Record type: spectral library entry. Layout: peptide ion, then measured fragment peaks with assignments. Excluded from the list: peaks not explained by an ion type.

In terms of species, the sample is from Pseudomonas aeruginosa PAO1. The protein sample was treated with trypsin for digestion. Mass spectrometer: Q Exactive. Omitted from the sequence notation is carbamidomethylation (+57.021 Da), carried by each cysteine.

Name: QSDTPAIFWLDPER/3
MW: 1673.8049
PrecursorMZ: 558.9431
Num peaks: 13
159.091 425 imm(W)
169.097 60 internal PA
175.119 282 y1
306.157 37 y5-H2O²⁺
334.153 35 internal FW
384.187 43 y3-NH3
401.213 999 y3
432.168 45 b4
516.243 75 y4
582.254 55 b6-H2O
629.323 162 y5
815.401 155 y6
962.480 68 y7
Confidence: very high, 99%

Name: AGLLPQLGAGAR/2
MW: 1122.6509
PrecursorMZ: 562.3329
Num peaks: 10
175.119 78 y1
214.155 20 a3
226.118 160 internal PQ
242.149 417 b3
339.202 35 internal LPQ
385.218 214 y8²⁺
431.236 148 y5
544.319 151 y6
672.376 46 y7
769.429 999 y8
Confidence: very high, 99%

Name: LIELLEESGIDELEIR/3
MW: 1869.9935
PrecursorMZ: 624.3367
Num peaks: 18
175.118 431 y1
199.180 372 a2
201.122 90 internal ID-CO
215.138 75 internal IE-CO
217.081 119 internal ES
227.175 120 b2
229.118 85 internal ID
243.133 331 internal IE
245.077 78 internal DE
288.203 399 y2
356.216 279 b3
417.243 91 y3
469.304 104 b4
530.330 325 y4
659.373 256 y5
774.396 999 y6
944.495 96 y8
1031.527 96 y9
Confidence: very high, 99%

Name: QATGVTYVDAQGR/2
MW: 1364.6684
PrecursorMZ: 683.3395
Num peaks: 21
172.108 223 a2
173.128 326 internal VT-CO
175.119 71 y1
182.092 221 b2-H2O
183.076 67 b2-NH3
200.103 220 b2
201.123 331 internal VT
258.146 77 internal TGV
284.123 80 b3-NH3
340.161 82 b4-H2O
341.145 89 b4-NH3
360.200 58 y3
431.236 517 y4
457.238 48 b5
546.265 185 y5
645.336 300 y6
674.336 267 parent-H2O²⁺
808.389 277 y7
909.440 999 y8
1065.524 291 y10
1166.577 445 y11
Confidence: very high, 99%